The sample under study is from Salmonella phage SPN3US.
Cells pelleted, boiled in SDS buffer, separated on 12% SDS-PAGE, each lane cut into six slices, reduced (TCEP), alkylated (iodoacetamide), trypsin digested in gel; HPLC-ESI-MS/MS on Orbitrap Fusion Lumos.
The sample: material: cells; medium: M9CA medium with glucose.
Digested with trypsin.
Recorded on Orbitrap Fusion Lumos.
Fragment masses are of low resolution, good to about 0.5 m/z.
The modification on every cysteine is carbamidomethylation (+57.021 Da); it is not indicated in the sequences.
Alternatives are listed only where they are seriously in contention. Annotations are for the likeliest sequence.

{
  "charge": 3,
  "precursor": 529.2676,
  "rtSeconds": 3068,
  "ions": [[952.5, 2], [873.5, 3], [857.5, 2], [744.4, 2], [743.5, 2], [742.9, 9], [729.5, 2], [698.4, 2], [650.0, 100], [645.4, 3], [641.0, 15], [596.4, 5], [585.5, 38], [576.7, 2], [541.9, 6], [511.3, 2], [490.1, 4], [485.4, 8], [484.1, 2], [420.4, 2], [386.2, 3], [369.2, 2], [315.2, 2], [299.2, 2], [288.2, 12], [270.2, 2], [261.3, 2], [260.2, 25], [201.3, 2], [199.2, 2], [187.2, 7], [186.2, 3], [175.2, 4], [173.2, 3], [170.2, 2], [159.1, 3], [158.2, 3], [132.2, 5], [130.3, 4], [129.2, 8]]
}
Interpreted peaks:
175.2  y1 +R
386.2  y3 +PN
596.4  y5 +PL
485.4  y8^2+ +GCR
541.9  y9^2+ +L
585.5  y10^2+ +S
650.0  y11^2+ +E
742.9  y12^2+ +W
288.2  b2 +TW
158.2  y1-NH3
369.2  y3-NH3
260.2  a2
159.1  W immonium
Suggested sequence: TWESLGCRPLPNR (secure, 99%)
Mods: only the fixed ones; Elemental formula: C68H108N22O20S; Theoretical neutral mass: 1584.7831 Da; Error: -1.3 ppm; Intensity explained: 72%; Backbone bonds with an ion: 8 of 12; Protein match: dihydrofolate reductase (SPN3US_0058, G5DEF1); Position in protein: 39-51; Neutral mass: 1584.781 Da; Order taken from the database: G6-R8, P9-L10, P11-N12